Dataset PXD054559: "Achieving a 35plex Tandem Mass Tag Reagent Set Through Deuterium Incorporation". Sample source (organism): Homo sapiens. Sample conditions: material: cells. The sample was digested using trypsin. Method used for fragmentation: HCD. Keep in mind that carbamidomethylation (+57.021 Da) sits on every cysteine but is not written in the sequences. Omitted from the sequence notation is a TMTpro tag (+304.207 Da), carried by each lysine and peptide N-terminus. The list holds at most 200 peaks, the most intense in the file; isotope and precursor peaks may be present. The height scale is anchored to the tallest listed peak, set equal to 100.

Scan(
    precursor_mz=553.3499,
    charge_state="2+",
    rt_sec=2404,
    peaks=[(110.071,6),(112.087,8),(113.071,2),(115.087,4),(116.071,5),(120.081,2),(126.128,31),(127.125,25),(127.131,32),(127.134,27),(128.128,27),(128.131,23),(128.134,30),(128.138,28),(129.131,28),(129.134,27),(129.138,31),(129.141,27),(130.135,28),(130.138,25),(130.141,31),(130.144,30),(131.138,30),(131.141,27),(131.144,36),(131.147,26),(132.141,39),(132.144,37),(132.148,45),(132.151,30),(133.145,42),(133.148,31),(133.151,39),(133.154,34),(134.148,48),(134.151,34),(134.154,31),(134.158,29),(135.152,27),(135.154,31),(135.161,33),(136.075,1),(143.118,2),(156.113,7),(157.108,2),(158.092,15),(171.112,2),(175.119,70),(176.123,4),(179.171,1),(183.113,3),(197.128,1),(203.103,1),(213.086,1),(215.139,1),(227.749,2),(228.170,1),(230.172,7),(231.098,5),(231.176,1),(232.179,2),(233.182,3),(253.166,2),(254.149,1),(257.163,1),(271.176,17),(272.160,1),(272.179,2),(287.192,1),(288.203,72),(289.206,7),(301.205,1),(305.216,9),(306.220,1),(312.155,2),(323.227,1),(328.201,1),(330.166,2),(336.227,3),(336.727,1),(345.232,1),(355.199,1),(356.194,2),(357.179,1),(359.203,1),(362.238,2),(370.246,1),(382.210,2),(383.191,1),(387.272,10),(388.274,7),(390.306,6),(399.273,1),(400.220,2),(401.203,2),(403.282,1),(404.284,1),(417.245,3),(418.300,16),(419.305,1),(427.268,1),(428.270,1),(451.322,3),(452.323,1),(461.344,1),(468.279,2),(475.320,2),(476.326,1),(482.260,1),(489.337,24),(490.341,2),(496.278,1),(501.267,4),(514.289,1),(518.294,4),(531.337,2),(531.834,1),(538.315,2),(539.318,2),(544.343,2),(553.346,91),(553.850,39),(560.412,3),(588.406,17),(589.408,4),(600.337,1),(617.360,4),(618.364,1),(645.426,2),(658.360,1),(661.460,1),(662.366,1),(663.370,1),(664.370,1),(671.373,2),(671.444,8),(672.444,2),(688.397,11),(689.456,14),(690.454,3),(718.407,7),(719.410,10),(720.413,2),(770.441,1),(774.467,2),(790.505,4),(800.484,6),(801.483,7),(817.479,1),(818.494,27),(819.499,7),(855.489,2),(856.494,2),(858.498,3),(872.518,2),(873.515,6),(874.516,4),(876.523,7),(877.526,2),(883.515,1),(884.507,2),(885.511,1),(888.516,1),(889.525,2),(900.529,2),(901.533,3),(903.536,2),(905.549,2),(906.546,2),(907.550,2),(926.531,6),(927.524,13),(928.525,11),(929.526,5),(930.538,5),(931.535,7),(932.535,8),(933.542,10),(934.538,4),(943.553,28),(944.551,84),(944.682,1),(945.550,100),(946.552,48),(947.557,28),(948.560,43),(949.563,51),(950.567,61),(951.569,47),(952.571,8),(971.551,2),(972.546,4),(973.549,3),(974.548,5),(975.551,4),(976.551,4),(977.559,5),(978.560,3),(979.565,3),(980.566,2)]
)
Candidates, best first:
1. LAVTELR (near certain)
Formula: C43[13C]7H89N11[15N]2O14; Theoretical neutral mass: 1104.6827 Da; Error: +2.3 ppm; Bond coverage: 6 of 6; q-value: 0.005; Species: Homo sapiens; Precursor neutral mass: 1104.685 Da; Residues the ladder does not order: none
Fragment assignments: 112.087: imm R-NH3, 126.128: reporter, 127.125: reporter, 127.131: reporter, 127.134: reporter, 128.128: reporter, 128.131: reporter, 128.134: reporter, 128.138: reporter, 129.131: reporter, 129.134: reporter, 129.138: reporter, 129.141: reporter, 130.135: reporter, 130.138: reporter, 130.141: reporter, 130.144: reporter, 131.138: reporter, 131.141: reporter, 131.144: reporter, 131.147: reporter, 132.141: reporter, 132.144: reporter, 132.148: reporter, 132.151: reporter, 133.145: reporter, 133.148: reporter, 133.151: reporter, 133.154: reporter, 134.148: reporter, 134.151: reporter, 134.154: reporter, 134.158: reporter, 135.152: reporter, 135.154: reporter, 135.161: reporter, 157.108: y1-H2O, 158.092: y1-NH3, 175.119: y1, 176.123: y1 iso1, 254.149: int. AVT-H2O, 271.176: y2-NH3, 272.160: int. AVT, 272.179: y2-NH3 iso1, 288.203: y2, 289.206: y2 iso1, 305.216: intact tag, 306.220: intact tag iso1, 312.155: int. VTE-H2O, 330.166: int. VTE, 390.306: a1, 400.220: y3-NH3, 401.203: int. AVTE, 417.245: y3, 418.300: b1, 419.305: b1 iso1, 461.344: a2, 489.337: b2, 490.341: b2 iso1, 501.267: y4-NH3, 518.294: y4, 544.343: precursor-H2O++, 553.346: precursor++, 553.850: precursor++ iso1, 560.412: a3, 588.406: b3, 589.408: b3 iso1, 600.337: y5-NH3, 617.360: y5, 618.364: y5 iso1, 661.460: a4, 671.373: y6-NH3, 671.444: b4-H2O, 672.444: b4-H2O iso1, 688.397: y6, 689.456: b4, 690.454: b4 iso1, 790.505: a5, 800.484: b5-H2O, 818.494: b5, 819.499: b5 iso1